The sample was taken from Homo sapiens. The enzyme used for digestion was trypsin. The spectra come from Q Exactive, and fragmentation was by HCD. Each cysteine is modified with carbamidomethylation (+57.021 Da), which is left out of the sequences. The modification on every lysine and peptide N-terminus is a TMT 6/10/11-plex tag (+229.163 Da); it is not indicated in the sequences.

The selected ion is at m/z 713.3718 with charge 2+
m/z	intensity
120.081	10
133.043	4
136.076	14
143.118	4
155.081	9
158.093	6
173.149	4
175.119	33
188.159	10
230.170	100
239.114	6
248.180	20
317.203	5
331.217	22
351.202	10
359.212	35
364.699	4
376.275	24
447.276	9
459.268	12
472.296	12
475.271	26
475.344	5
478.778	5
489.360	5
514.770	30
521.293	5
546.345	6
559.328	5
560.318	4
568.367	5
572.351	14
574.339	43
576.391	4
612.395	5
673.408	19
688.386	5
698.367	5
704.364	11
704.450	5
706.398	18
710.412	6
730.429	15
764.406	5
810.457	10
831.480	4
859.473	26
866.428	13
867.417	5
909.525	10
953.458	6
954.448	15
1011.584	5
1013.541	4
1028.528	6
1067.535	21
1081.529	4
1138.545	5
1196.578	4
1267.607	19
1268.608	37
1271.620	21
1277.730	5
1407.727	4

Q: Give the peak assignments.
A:
mz,ion
230.17,tag ion
359.21,b1
175.12,y1
331.22,a1
1067.54,y9
706.40,b4
954.45,y8
866.43,b5
472.30,b2
704.36,parent-18^2
120.08,imm. F
953.46,b6
158.09,y1-17
1138.55,b8
867.42,y7
559.33,b3
688.39,b4-18
560.32,y5
133.04,imm. C(cam)
1081.53,b7

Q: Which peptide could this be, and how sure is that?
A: EISFCSQGIR
Confidence: confident, 99%

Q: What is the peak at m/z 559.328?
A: m/z 559.328 is assigned as b3, that is, the first 3 residues (EIS), charge 1+.

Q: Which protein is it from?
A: TBC1 domain family member 1 (TBC1D1, Q86TI0), residues 318 to 327.

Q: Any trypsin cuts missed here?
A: None were missed.